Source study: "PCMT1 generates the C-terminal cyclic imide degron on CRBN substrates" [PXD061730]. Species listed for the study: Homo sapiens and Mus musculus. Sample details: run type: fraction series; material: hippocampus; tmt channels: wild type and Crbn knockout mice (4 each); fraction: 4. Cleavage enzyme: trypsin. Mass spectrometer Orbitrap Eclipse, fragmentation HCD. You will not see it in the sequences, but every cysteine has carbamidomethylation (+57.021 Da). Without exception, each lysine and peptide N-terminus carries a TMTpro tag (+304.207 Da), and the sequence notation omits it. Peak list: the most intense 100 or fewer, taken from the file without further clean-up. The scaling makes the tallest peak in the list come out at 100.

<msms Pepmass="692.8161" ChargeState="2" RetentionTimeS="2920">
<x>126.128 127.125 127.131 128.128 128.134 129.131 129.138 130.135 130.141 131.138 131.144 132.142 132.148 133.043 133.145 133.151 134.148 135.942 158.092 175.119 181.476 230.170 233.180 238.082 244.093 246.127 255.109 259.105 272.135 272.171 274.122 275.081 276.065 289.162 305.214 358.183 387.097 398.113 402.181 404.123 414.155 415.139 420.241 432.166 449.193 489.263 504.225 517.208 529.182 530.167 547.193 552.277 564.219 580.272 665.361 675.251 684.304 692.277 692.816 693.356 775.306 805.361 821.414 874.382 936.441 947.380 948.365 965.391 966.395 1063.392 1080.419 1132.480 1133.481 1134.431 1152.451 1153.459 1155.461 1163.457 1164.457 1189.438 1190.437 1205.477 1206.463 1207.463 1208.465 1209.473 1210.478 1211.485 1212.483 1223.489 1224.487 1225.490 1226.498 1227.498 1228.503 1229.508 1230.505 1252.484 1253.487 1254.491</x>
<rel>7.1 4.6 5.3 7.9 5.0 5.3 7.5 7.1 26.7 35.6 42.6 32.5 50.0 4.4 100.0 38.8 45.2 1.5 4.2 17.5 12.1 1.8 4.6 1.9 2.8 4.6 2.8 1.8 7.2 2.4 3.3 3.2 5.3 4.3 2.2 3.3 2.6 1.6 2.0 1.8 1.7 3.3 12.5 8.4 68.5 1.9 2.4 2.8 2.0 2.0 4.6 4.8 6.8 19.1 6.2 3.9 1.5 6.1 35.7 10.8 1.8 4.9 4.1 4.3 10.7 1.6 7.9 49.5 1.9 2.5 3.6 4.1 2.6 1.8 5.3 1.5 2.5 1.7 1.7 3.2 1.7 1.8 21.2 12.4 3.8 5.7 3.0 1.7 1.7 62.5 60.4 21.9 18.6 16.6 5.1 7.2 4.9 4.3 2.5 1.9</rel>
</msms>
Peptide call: DCIQDCNR [very high, 99%]
Formula: C47[13C]7H90N16[15N]2O20S2 | Calculated mass: 1383.6196 Da | Mass error: -1.4 ppm | Cleavages seen: 6 of 7 | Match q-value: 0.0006 | Protein: Sperm-associated antigen 1 (Spag1, Q80ZX8) | Location: 490-497 | Taxon: Mus musculus | Measured neutral mass: 1383.618 Da | Order not shown by the fragments: I3-Q4
Fragment annotation: [(126.128, "reporter ion"), (127.125, "reporter ion"), (127.131, "reporter ion"), (128.128, "reporter ion"), (128.134, "reporter ion"), (129.131, "reporter ion"), (129.138, "reporter ion"), (130.135, "reporter ion"), (130.141, "reporter ion"), (131.138, "reporter ion"), (131.144, "reporter ion"), (132.142, "reporter ion"), (132.148, "reporter ion"), (133.043, "immonium C(cam)"), (133.145, "reporter ion"), (133.151, "reporter ion"), (134.148, "reporter ion"), (158.092, "y1-17"), (175.119, "y1"), (244.093, "int QD"), (246.127, "int CI-28"), (272.135, "y2-17"), (274.122, "int CI"), (275.081, "int CN"), (276.065, "int DC"), (289.162, "y2"), (305.214, "whole tag"), (402.181, "int CIQ"), (404.123, "int QDC"), (420.241, "b1"), (432.166, "y3-17"), (449.193, "y3"), (517.208, "int CIQD"), (547.193, "y4-17"), (552.277, "a2"), (564.219, "y4"), (580.272, "b2"), (665.361, "a3"), (675.251, "y5-17"), (684.304, "parent-17(2+)"), (692.816, "parent(2+)"), (805.361, "y6"), (821.414, "b4"), (936.441, "b5"), (947.380, "y7-18"), (948.365, "y7-17"), (965.391, "y7"), (966.395, "y7 M+1")]